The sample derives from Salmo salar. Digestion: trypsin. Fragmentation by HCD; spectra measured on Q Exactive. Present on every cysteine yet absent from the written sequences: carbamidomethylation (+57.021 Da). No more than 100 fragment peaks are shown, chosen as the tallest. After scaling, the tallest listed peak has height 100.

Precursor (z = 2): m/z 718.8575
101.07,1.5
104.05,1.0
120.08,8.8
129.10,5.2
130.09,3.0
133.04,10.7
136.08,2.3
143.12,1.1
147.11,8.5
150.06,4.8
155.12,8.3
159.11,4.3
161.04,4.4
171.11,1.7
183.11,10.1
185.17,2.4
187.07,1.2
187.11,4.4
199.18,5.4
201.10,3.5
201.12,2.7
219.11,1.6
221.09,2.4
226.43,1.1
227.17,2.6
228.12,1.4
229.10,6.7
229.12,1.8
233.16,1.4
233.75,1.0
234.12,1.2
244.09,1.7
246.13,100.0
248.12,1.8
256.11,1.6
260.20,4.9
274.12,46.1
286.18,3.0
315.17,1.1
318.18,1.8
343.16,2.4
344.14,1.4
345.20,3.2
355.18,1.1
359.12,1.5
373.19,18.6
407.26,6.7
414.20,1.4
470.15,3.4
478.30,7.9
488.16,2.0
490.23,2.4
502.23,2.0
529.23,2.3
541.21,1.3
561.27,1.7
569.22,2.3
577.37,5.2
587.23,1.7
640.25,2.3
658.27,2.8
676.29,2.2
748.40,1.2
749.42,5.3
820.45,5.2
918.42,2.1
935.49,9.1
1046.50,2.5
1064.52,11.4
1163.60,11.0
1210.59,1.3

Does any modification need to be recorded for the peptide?
No, none.

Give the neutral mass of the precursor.
Result 1435.700 Da; calc: (m/z − 1.00728) × 2.

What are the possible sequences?
CLVEDAGDVAFIK
Estimated confidence: confident

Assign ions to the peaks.
246.13 a2 | 274.12 b2 | 373.19 b3 | 1064.52 y10 | 1163.60 y11 | 133.04 a1 | 935.49 y9 | 120.08 imm. F | 147.11 y1 | 478.30 y4 | 407.26 y3 | 749.42 y7 | 129.10 y1-18 | 577.37 y5 | 820.45 y8 | 260.20 y2 | 345.20 a3 | 130.09 y1-17 | 201.12 int VE-28 | 1046.50 y10-18 | 343.16 int AGDV | 502.23 b4 | 318.18 int VAF | 229.12 int VE | 244.09 int DAG | 171.11 int VA | 256.11 b2-18 | 219.11 int AF | 359.12 int DAGD | 344.14 int VED | 187.07 int DA | 355.18 b3-18 | 143.12 int VA-28

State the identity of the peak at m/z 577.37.
m/z 577.37 is labelled y5, which refers to the last 5 residues (VAFIK), charge 1+.